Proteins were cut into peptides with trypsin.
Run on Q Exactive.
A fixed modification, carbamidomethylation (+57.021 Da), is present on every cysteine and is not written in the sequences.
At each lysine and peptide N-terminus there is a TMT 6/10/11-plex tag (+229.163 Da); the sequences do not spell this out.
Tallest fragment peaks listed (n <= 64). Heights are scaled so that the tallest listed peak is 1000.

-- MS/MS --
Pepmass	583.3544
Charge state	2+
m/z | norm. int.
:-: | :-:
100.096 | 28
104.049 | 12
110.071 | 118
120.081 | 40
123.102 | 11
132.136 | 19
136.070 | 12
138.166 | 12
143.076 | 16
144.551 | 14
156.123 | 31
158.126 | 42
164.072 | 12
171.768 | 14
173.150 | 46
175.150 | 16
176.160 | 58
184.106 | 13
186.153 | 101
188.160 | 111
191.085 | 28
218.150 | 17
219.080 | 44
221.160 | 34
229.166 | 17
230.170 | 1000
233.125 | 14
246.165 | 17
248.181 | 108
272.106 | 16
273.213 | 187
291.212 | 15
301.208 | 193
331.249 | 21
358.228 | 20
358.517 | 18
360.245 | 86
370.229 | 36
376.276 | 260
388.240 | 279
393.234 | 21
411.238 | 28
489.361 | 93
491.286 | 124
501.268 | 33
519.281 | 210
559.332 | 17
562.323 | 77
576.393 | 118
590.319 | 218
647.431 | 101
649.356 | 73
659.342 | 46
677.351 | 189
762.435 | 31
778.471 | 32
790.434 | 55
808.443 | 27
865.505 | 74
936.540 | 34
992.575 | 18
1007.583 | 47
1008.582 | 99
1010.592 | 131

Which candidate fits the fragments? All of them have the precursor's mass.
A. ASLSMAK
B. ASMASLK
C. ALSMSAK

ASMASLK (B).

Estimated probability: 0.99
Fragment assignments: 191.085 (int SM-CO), 219.080 (int SM), 230.170 (whole tag), 273.213 (a1), 301.208 (b1), 360.245 (a2), 370.229 (b2-H2O), 376.276 (y1), 388.240 (b2), 489.361 (y2), 491.286 (a3), 501.268 (b3-H2O), 519.281 (b3), 562.323 (a4), 576.393 (y3), 590.319 (b4), 647.431 (y4), 649.356 (a5), 659.342 (b5-H2O), 677.351 (b5), 762.435 (a6), 778.471 (y5), 790.434 (b6), 865.505 (y6)